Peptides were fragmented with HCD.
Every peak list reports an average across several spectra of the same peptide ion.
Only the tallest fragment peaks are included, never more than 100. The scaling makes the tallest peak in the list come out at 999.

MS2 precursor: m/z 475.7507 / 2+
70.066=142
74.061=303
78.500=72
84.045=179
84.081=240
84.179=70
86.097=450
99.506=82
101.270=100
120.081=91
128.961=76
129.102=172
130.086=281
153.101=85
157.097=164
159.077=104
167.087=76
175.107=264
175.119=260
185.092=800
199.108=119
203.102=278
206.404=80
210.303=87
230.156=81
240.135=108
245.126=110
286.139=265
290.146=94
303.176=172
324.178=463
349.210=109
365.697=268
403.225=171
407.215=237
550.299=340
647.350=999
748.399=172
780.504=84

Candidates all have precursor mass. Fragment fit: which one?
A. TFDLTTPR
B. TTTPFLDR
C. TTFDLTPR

Result: B, TTTPFLDR. Tally of matched b and y ions: 1 for A, 8 for B and 3 for C.

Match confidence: near certain
Fragment matches: 647.350 -> y5 | 185.092 -> b2-H2O | 324.178 -> y5^2 | 86.097 -> imm(L/I) | 550.299 -> y4 | 74.061 -> a1 | 203.102 -> b2 | 365.697 -> y6-H2O^2 | 286.139 -> b3-H2O | 175.107 -> a2 | 175.119 -> y1 | 748.399 -> y6 | 403.225 -> y3 | 70.066 -> imm(P) | 199.108 -> int(TP) | 245.126 -> int(PF) | 290.146 -> y2 | 120.081 -> imm(F)